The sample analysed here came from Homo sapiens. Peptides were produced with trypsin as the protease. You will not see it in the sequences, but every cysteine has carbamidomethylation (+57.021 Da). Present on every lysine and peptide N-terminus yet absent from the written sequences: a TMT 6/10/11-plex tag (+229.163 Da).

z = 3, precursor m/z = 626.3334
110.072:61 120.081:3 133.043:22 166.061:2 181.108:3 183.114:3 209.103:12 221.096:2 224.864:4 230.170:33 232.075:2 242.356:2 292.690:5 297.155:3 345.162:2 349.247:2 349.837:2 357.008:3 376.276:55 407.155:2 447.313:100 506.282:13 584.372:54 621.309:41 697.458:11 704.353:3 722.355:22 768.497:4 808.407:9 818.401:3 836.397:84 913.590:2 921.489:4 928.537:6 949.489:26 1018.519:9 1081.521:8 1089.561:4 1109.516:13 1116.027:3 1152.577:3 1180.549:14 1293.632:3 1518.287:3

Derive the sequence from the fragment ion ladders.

Neutral mass 1875.978 Da (precursor m/z 626.3334, 3+).

For the y series, read from the C-terminus and start from water plus a proton (19.018):
y1 376.276: +357.258 = K(+229.16)
y2 447.313: +71.037 = A
y3 584.372: +137.059 = H
y4 697.458: +113.086 = L/I
y5 768.497: +71.039 = A
y6 928.537: +160.040 = C(+57.02)
Taking the last y ion from MH+ leaves 948.45 = an unread stretch

Take a proton (1.007) as the start and read the b series from the N-terminus:
b2 506.282: +505.275 = a gap consistent with E + F, after taking off the terminal +229.16
b3 621.309: +115.027 = D
b4 722.355: +101.046 = T
b5 836.397: +114.042 = N
b6 949.489: +113.092 = L/I
b7 1109.516: +160.027 = C(+57.02)
b8 1180.549: +71.033 = A
b9 1293.632: +113.083 = L/I
Step from the final b ion to the whole peptide (MH+ - H2O): 565.34 = an unread stretch

What the steps support is [505.275]DTNLCALHAK; they leave the rest open. Leu and Ile weigh the same, so both are written L.

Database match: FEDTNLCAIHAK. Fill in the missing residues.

Gap 505.275 -> [TMT6plex]-FE (505.274)
Calculated mass 1875.992 Da; observed 1875.978 Da.

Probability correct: 90%
Fragment annotation:
110.07: immonium H
120.08: immonium F
133.04: immonium C(cam)
181.11: int(HA-CO)
209.10: int(HA)
230.17: intact tag
232.08: int(CA)
292.69: y3++
345.16: int(LCA)
349.25: a1+
376.28: y1+
447.31: y2+
506.28: b2+
584.37: y3+
621.31: b3+
697.46: y4+
704.35: b4-H2O+
722.36: b4+
768.50: y5+
808.41: a5+
836.40: b5+
921.49: a6+
928.54: y6+
949.49: b6+
1081.52: a7+
1109.52: b7+
1180.55: b8+
1293.63: b9+